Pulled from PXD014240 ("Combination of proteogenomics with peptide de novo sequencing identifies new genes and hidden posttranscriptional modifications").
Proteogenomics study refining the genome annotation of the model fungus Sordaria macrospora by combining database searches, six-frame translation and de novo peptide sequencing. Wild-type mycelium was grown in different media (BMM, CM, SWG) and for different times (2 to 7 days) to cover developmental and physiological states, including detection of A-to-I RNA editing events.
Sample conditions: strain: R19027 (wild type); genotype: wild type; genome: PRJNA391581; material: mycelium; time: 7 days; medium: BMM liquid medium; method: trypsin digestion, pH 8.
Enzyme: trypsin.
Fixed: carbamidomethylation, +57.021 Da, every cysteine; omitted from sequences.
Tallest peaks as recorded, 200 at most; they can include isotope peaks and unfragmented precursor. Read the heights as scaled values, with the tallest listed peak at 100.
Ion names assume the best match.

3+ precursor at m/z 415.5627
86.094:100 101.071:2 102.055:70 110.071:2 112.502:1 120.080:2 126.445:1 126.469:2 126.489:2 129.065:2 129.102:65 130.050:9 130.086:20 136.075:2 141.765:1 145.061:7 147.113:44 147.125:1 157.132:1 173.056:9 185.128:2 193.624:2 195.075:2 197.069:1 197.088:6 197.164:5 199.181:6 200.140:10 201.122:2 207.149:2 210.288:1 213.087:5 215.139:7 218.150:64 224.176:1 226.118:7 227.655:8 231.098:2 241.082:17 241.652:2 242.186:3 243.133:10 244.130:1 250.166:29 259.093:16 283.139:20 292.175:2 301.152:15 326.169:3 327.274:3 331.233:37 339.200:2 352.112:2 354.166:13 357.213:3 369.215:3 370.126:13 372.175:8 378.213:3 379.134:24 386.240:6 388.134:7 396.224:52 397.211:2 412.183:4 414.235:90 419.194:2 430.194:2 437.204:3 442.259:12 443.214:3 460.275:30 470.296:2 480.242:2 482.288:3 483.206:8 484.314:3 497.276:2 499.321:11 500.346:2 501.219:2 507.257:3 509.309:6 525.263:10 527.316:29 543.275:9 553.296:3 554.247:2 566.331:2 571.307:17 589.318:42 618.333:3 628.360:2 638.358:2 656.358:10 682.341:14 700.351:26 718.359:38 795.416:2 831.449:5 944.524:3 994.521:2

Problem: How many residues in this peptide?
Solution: 11 amino acid residues.

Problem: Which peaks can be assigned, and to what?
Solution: 86.094 imm. L/I, 102.055 imm. E, 129.102 y1-H2O, 130.086 y1-NH3, 145.061 a2, 147.113 y1, 157.132 int LA-CO, 173.056 b2, 185.128 int LA, 200.140 y2-H2O, 201.122 y2-NH3, 215.139 int IE-CO, 218.150 y2, 231.098 int EE-CO, 241.082 int EE-H2O, 242.186 int KL, 243.133 int IE, 244.130 int DK, 259.093 int EE, 283.139 b3-H2O, 301.152 b3, 331.233 y3, 354.166 int IEE-H2O, 357.213 int DKL, 370.126 int EEE-H2O, 372.175 int IEE, 388.134 int EEE, 396.224 b4-H2O, 397.211 b4-NH3, 442.259 y4-H2O, 443.214 int EELA, 460.275 y4, 470.296 int DKLI, 484.314 int KLIE, 499.321 a5, 501.219 int IEEE, 509.309 b5-H2O, 527.316 b5, 571.307 y5-H2O, 589.318 y5, 638.358 b6-H2O, 656.358 b6, 700.351 y6-H2O, 718.359 y6, 831.449 y7, 944.524 y8

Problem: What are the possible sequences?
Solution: GDKLIEEELAK (prob. 0.99)

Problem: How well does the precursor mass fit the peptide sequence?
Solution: Theoretical m/z 415.5626; mass error +0.2 ppm.

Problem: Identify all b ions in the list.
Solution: b2, b3, b5 and b6.

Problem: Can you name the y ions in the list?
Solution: y1, y2, y3, y4, y5, y6, y7 and y8.